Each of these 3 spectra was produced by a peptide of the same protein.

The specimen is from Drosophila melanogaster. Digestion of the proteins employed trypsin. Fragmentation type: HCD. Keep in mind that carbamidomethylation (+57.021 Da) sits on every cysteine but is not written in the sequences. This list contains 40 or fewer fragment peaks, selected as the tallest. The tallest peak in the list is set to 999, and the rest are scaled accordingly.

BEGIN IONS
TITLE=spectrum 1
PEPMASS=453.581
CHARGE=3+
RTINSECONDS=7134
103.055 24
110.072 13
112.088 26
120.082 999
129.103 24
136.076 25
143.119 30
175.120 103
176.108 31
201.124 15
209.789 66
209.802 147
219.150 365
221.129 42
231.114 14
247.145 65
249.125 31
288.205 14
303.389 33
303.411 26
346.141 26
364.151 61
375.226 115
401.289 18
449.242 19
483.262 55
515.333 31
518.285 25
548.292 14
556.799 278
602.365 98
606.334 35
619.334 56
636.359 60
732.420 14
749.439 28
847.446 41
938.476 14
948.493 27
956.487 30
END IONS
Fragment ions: 112.088 -> imm R-NH3; 120.082 -> imm F; 175.120 -> y1; 219.150 -> a2; 221.129 -> int FT-CO; 231.114 -> int FT-H2O; 247.145 -> b2; 249.125 -> int FT; 346.141 -> int FTD-H2O; 364.151 -> int FTD; 375.226 -> y6^2; 483.262 -> y8^2; 518.285 -> y4-NH3; 556.799 -> y9^2; 606.334 -> y10^2; 619.334 -> y5-NH3; 636.359 -> y5; 732.420 -> y6-NH3; 749.439 -> y6; 847.446 -> y7-NH3; 948.493 -> y8-NH3
Candidates, best first:
#1 FVFTDITFGRR: 0.99

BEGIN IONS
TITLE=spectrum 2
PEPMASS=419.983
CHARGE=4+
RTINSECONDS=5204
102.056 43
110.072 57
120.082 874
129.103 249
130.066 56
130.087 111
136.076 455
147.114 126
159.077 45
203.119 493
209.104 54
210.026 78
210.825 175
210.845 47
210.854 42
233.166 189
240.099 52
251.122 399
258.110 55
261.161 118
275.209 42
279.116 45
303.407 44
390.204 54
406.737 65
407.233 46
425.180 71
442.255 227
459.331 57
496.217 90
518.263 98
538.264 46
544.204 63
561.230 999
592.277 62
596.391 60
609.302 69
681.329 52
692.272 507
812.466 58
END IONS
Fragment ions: 102.056 -> imm E; 110.072 -> imm H; 120.082 -> imm F; 129.103 -> y1-H2O; 130.087 -> y1-NH3; 136.076 -> imm Y; 147.114 -> y1; 159.077 -> int AS; 209.104 -> int HA; 233.166 -> a2; 240.099 -> int EQ-H2O; 258.110 -> int EQ; 261.161 -> b2; 275.209 -> y2; 390.204 -> b3; 406.737 -> y7^2; 425.180 -> int ASEH; 442.255 -> y8^2; 459.331 -> y4; 518.263 -> b4; 596.391 -> y5; 681.329 -> b5; 812.466 -> y7
Candidates, best first:
#1 FIEQYIASEHALKK: 0.99

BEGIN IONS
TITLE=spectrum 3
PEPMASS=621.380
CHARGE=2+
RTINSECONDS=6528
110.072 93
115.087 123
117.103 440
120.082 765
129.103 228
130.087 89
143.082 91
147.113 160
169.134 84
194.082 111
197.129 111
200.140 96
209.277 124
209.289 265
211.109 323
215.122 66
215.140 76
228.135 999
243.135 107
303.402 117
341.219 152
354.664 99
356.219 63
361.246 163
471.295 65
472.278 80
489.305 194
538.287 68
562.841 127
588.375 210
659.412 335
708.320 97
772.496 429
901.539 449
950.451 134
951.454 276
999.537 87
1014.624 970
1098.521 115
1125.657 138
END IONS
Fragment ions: 129.103 -> y1-H2O; 130.087 -> y1-NH3; 147.113 -> y1; 197.129 -> int TL-H2O; 200.140 -> a2; 211.109 -> b2-NH3; 215.140 -> int TL; 228.135 -> b2; 243.135 -> int LE; 341.219 -> b3; 356.219 -> int LEL; 361.246 -> y3; 471.295 -> y4-H2O; 472.278 -> y4-NH3; 489.305 -> y4; 562.841 -> y10-H2O^2; 588.375 -> y5; 659.412 -> y6; 772.496 -> y7; 901.539 -> y8; 1014.624 -> y9; 1125.657 -> y10-NH3
Candidates, best first:
#1 VQLELAVQTLK: 0.99

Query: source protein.
GH07821p (mRpS22, Q9VAY9).

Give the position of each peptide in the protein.
FVFTDITFGRR (129-139), FIEQYIASEHALKK (347-360), VQLELAVQTLK (361-371).

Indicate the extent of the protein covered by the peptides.
Sequence coverage is 9% (36 of 393 residues).